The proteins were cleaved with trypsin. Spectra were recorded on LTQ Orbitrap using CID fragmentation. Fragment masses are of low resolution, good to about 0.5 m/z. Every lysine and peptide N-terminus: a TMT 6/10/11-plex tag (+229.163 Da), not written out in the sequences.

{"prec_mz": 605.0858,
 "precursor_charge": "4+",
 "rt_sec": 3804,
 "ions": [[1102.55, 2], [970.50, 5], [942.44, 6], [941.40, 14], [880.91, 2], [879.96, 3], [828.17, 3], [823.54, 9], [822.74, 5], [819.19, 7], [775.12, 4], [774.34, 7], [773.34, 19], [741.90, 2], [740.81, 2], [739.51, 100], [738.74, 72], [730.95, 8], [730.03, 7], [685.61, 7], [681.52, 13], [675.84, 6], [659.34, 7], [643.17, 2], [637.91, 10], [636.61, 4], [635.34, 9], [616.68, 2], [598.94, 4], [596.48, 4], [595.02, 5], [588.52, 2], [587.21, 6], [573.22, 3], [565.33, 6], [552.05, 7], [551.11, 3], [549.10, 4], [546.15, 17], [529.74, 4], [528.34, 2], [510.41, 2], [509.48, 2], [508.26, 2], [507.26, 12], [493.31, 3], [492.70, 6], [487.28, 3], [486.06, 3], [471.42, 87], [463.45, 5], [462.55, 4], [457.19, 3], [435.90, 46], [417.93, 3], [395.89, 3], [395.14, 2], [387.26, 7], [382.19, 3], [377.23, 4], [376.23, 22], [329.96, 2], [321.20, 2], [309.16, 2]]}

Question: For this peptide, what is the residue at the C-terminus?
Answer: Lysine, written K.

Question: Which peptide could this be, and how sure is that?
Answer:
#1 TQSLNPAPFSPLTAQQMK, 0.99

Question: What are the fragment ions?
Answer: 471.42 [b7²⁺], 738.74 [y11²⁺], 435.90 [b6²⁺], 376.23 [y1], 773.34 [b5], 546.15 [b3], 941.40 [b7], 681.52 [y10-H2O²⁺], 507.26 [y2], 635.34 [y3], 659.34 [b4], 942.44 [b7 M+1], 377.23 [y1 M+1], 879.96 [y14²⁺], 508.26 [y2 M+1]

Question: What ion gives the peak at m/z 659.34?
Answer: You are looking at b4 at m/z 659.34, which corresponds to the first 4 residues (TQSL), charge 1+.

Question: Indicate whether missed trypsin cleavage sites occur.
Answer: It has none.